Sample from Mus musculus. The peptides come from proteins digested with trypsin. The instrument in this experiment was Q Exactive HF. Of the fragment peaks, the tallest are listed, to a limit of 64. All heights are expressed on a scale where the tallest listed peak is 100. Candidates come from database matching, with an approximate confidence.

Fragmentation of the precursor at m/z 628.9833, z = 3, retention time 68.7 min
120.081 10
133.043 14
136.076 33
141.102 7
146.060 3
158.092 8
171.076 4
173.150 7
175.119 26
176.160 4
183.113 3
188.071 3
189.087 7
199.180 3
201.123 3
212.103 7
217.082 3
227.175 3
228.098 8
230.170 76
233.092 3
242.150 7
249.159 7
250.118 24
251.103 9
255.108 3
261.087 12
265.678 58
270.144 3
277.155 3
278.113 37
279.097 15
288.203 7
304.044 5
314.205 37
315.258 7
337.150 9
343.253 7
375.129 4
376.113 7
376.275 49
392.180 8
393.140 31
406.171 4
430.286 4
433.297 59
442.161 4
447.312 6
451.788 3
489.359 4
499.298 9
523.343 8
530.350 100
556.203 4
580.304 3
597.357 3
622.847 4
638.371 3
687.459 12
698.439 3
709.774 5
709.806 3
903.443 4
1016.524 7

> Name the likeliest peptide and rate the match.
NYDYILSTGC[Carbamidomethyl]APPGK[TMT6plex], probability 99%

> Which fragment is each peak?
imm C(cam) at 133.043; imm Y at 136.076; int ST-H2O at 171.076; int LS-H2O at 183.113; int ST at 189.087; int IL-CO at 199.180; int LS at 201.123; int IL at 227.175; whole tag at 230.170; int YI-CO at 249.159; a2 at 250.118; int YD-CO at 251.103; b2-NH3 at 261.087; y3²⁺ at 265.678; int YI at 277.155; b2 at 278.113; int YD at 279.097; y4²⁺ at 314.205; b3-H2O at 375.129; b3-NH3 at 376.113; y1 at 376.275; int DYI at 392.180; b3 at 393.140; y2 at 433.297; int YDY at 442.161; y3 at 530.350; b4 at 556.203; y5 at 698.439

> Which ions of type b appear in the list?
b2, b3 and b4.

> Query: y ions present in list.
y1, y2, y3, y4 and y5.

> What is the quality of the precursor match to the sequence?
Using the theoretical m/z of 628.9836, one obtains an error of -0.5 ppm.